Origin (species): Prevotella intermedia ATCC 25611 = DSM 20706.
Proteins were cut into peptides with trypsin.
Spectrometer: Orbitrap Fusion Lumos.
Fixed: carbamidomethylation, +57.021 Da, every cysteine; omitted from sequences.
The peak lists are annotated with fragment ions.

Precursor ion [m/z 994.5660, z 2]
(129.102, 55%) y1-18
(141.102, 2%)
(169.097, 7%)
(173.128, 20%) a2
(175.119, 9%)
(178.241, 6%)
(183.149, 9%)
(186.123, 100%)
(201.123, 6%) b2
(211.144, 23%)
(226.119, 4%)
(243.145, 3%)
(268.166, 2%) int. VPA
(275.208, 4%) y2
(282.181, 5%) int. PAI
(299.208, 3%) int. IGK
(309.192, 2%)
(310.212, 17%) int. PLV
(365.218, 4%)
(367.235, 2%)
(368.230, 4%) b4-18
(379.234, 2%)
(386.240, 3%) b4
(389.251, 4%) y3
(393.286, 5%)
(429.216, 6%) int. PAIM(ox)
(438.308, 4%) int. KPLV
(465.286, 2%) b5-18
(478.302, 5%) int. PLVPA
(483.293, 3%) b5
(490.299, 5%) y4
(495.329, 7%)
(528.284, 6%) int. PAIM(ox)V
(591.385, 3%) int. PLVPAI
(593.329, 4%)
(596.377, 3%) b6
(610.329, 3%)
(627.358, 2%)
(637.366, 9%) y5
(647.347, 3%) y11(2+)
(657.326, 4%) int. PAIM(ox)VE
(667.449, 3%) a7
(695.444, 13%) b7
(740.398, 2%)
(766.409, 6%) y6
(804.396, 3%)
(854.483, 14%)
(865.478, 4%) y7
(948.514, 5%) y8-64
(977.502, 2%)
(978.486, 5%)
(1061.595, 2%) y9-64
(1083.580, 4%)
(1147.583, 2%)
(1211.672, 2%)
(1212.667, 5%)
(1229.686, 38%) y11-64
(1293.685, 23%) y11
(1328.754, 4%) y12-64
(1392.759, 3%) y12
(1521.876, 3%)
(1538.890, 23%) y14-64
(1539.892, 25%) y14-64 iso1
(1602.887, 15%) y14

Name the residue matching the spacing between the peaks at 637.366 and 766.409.
The distance between the peaks is 129.043, which fits the residue mass of glutamate (E), 129.043.

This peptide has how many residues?
Number of residues: 18.

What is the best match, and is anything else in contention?
1) SIGKPLVPAIM(ox)VEFTNKK, 0.99

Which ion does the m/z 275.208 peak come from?
The peak at m/z 275.208 belongs to y2, i.e. the last 2 residues (KK), charge 1+.

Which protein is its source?
Peptidase M6 (CUB97_03000, A0A2M8M7Z6), residues 148 to 165; the same sequence is also encoded elsewhere (other genes: 11).